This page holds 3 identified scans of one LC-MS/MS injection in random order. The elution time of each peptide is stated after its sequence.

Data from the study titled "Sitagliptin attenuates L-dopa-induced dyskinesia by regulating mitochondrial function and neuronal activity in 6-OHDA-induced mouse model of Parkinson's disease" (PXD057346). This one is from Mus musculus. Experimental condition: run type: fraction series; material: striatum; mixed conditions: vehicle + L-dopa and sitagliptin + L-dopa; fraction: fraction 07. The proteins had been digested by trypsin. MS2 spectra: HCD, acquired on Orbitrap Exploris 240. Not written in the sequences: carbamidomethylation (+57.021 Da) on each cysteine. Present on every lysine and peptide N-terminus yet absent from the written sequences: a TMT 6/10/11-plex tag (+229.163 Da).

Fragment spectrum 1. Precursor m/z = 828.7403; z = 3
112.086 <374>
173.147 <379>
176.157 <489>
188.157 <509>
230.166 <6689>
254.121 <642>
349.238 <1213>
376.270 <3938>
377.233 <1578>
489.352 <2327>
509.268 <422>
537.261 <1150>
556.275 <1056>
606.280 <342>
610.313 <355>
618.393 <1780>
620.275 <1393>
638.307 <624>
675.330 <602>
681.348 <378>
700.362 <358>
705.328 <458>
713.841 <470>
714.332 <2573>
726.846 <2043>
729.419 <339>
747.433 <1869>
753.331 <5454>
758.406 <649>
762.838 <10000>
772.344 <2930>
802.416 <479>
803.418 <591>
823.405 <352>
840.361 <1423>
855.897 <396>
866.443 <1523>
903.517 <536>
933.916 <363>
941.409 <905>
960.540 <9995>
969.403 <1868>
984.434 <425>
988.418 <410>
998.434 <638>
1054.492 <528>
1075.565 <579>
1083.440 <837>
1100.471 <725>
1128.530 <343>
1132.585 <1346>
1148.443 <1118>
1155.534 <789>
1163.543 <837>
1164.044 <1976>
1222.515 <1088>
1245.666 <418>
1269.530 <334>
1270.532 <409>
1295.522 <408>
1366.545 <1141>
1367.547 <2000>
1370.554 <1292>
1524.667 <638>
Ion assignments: 376.270 -> y1, 489.352 -> y2, 618.393 -> y3, 747.433 -> y4, 903.517 -> y6, 960.540 -> y7, 1075.565 -> y8, 1132.585 -> y9, 1245.666 -> y10, 758.406 -> y12++, 866.443 -> y14++, 1054.492 -> y17++, 377.233 -> b1, 537.261 -> b2, 638.307 -> b3, 753.331 -> b4, 840.361 -> b5, 969.403 -> b6, 1083.440 -> b7, 620.275 -> b8++, 705.328 -> b10++, 1524.667 -> b11, 762.838 -> b11++, 933.916 -> b15++, 998.434 -> b16++, 729.419 -> y4-H2O, 1222.515 -> b8-NH3, 349.238 -> a1, 509.268 -> a2, 610.313 -> a3, 941.409 -> a6, 112.086 -> imm R-NH3, 230.166 -> cleaved tag
Sequences that fit:
- FCTDSENRIGN(+0.98)GGVEEIK - almost certain, 99%
Eluted at 59.4 min

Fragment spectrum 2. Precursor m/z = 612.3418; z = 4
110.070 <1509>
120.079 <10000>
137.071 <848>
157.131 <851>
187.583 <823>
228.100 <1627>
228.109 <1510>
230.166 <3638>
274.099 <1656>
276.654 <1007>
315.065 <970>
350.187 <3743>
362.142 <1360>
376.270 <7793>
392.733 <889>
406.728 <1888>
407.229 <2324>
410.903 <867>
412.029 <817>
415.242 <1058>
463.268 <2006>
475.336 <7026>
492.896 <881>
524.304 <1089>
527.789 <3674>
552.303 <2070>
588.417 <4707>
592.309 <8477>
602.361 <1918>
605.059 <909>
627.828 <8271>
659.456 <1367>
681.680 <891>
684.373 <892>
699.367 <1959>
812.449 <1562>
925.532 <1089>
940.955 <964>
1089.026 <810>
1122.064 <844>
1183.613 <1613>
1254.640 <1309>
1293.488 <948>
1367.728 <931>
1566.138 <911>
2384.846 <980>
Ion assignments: 376.270 -> y1, 475.336 -> y2, 588.417 -> y3, 659.456 -> y4, 415.242 -> b2, 552.303 -> b3, 276.654 -> b3++, 699.367 -> b4, 350.187 -> b4++, 812.449 -> b5, 406.728 -> b5++, 925.532 -> b6, 463.268 -> b6++, 527.789 -> b7++, 1183.613 -> b8, 592.309 -> b8++, 1254.640 -> b9, 627.828 -> b9++, 1367.728 -> b10, 684.373 -> b10++, 524.304 -> a3, 274.099 -> int. TGD, 110.070 -> imm H, 120.079 -> imm F, 230.166 -> cleaved tag
Sequences that fit:
- GQHFILEEAITGDFALVK - almost certain, 99%
Eluted at 103.5 min

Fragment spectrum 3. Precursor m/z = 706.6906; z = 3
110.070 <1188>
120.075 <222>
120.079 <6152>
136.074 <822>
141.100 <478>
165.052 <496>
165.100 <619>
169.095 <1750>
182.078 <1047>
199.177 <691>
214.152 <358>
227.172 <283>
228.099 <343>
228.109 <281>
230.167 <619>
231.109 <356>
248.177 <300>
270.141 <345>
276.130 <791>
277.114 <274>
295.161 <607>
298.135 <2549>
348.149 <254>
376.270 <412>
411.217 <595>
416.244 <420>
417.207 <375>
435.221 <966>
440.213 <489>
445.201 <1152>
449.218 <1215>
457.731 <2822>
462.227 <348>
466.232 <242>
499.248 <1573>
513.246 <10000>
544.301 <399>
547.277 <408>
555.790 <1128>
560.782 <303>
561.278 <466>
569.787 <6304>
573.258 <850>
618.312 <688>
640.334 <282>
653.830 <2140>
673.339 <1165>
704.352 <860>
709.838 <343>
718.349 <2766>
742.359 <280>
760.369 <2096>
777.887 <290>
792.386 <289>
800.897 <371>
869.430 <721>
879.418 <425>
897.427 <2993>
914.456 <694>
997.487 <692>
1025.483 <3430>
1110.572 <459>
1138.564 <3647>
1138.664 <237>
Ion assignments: 182.078 -> y1, 295.161 -> y2, 416.244 -> b1, 544.301 -> b2, 673.339 -> b3, 760.369 -> b4, 897.427 -> b5, 449.218 -> b5++, 1025.483 -> b6, 513.246 -> b6++, 1138.564 -> b7, 569.787 -> b7++, 618.312 -> b8++, 653.830 -> b9++, 718.349 -> b10++, 742.359 -> b4-H2O, 879.418 -> b5-H2O, 440.213 -> b5-H2O++, 560.782 -> b7-H2O++, 561.278 -> b7-NH3++, 709.838 -> b10-NH3++, 869.430 -> a5, 997.487 -> a6, 1110.572 -> a7, 141.100 -> int. PA-CO, 169.095 -> int. PA, 199.177 -> int. LL-CO, 227.172 -> int. LL, 276.130 -> int. FQ, 277.114 -> int. EF, 298.135 -> int. PAE, 348.149 -> int. AEF, 411.217 -> int. LPAE, 445.201 -> int. PAEF, 466.232 -> int. SHQL, 573.258 -> int. PAEFQ, 110.070 -> imm H, 120.079 -> imm F, 136.074 -> imm Y, 230.167 -> cleaved tag
Sequences that fit:
- WQESHQLPAEFQLLY - almost certain, 99%
Eluted at 100.0 min